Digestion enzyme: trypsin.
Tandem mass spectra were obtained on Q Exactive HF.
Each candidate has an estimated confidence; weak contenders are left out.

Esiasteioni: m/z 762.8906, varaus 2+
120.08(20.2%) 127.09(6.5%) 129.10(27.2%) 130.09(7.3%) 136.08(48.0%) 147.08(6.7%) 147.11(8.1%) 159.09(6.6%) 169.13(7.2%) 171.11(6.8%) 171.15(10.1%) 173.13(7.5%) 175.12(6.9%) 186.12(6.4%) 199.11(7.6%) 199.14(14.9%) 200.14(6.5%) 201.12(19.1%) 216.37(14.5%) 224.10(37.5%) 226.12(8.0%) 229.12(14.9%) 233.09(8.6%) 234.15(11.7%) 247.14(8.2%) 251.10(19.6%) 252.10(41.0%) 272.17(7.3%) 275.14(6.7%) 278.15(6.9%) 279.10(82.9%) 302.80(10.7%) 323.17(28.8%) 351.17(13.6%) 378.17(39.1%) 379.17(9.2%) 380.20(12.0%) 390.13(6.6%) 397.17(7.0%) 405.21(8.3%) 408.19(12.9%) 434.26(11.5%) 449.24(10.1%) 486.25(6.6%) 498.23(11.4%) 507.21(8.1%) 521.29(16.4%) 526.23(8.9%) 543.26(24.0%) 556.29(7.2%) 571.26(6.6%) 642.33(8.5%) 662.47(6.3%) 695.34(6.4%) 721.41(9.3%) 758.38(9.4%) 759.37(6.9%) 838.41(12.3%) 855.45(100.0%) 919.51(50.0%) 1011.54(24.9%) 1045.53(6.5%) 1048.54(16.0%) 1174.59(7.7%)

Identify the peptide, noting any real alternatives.
YDVVEPTSLSSLSK
P(correct): 99%

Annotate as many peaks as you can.
* 129.10 = y1-H2O
* 130.09 = y1-NH3
* 136.08 = imm. Y
* 147.11 = y1
* 234.15 = y2
* 251.10 = a2
* 279.10 = b2
* 378.17 = b3
* 434.26 = y4
* 521.29 = y5
* 721.41 = y7
* 919.51 = y9
* 1048.54 = y10

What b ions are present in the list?
b2 and b3.

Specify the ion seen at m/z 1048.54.
That peak, m/z 1048.54, is y10: the last 10 residues (EPTSLSSLSK), charge 1+.

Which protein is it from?
NADH-ubiquinone oxidoreductase 78 kDa subunit, mitochondrial (IFM46972_08041, A0A8H3P7V0, Aspergillus udagawae), residues 658 to 671; the same sequence is also encoded elsewhere (other genes: 4).